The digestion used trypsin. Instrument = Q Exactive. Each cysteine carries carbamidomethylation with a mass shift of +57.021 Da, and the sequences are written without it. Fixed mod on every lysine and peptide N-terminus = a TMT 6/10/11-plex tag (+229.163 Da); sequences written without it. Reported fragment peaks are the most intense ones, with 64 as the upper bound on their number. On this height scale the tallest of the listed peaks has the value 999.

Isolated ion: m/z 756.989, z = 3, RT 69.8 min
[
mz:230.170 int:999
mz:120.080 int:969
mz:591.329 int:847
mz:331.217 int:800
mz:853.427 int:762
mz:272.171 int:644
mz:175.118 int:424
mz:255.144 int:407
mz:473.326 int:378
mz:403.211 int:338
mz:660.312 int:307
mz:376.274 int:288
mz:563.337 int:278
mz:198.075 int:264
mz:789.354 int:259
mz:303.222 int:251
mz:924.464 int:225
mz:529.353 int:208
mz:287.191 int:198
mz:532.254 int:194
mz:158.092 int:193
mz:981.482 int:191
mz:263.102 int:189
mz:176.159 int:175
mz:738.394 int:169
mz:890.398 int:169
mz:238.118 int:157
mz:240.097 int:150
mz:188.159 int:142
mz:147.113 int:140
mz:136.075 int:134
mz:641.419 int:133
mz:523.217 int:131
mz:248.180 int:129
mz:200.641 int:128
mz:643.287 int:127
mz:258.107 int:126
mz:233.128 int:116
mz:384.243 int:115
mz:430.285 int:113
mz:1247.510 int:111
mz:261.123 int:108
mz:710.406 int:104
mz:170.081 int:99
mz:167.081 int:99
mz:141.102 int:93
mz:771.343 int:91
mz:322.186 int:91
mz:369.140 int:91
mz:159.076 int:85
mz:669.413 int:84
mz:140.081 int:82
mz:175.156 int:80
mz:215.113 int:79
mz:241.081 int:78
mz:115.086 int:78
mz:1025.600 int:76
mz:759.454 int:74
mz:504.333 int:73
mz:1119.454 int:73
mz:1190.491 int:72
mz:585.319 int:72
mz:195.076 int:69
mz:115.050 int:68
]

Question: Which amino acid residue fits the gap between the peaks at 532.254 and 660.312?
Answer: Measured gap 128.058 versus residue mass 128.059: a match to glutamine (Q).

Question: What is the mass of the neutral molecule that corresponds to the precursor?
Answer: Multiplying (m/z − 1.00728) by 3 gives a neutral mass of 2267.945 Da.

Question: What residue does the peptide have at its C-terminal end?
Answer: It is arginine (R).

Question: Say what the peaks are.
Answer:
175.118 y1+ +R
272.171 y2+ +P
403.211 y3+ +M
532.254 y4+ +E
660.312 y5+ +Q
789.354 y6+ +E
890.398 y7+ +T
331.217 b1+ +T
591.329 b3+ +PY
738.394 b4+ +F
853.427 b5+ +D
924.464 b6+ +A
981.482 b7+ +G
158.092 y1-NH3+
255.144 y2-NH3+
643.287 y5-NH3+
771.343 y6-H2O+
1119.454 y9-H3PO4+
1190.491 y10-H3PO4+
1247.510 y11-H3PO4+
303.222 a1+
563.337 a3+
710.406 a4+
233.128 internal PY-CO
240.097 internal EQ-H2O
258.107 internal EQ
261.123 internal PY
263.102 internal FD
523.217 internal PYFD
120.080 Imm-F
136.075 Imm-Y
230.170 cleaved tag

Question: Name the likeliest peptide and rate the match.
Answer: TPYFDAGAS(ph)CTEQEMPR (95%)